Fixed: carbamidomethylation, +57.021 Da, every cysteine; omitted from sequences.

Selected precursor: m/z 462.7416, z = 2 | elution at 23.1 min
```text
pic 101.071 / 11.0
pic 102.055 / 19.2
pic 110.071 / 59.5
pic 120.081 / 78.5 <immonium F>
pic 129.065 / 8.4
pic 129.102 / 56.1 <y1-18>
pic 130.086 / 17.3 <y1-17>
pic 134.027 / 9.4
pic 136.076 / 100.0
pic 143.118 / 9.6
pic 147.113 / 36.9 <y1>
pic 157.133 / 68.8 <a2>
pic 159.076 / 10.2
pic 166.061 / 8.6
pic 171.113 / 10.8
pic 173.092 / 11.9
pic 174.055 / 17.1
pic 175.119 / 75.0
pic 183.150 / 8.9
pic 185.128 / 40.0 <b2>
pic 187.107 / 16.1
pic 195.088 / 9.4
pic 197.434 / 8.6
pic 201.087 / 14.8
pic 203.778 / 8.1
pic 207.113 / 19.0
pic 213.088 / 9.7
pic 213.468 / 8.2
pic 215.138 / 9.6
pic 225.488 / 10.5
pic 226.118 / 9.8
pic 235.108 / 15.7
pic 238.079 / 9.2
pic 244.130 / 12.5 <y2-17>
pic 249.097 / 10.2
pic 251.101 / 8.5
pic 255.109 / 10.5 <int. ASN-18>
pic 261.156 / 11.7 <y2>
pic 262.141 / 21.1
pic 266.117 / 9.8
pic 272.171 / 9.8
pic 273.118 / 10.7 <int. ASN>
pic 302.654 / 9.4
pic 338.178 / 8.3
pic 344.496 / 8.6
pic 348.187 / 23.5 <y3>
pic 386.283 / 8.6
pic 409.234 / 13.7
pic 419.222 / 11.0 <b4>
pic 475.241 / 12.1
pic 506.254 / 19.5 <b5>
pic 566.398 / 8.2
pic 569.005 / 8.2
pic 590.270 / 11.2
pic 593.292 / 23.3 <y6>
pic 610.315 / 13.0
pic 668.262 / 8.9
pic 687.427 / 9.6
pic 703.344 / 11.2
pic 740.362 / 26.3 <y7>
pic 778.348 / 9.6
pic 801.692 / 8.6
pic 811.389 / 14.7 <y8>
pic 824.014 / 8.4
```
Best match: LAFSSASNK
Match probability: 0.99
Modified residues: none
Formula: C40H65N11O14
Intensity explained: 39%
Bond coverage: 8 of 8
Precursor neutral mass: 923.469 Da
Residues whose order the peaks leave open: none

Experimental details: Precursor fragmentation: HCD. Sample: chemically synthesised peptides.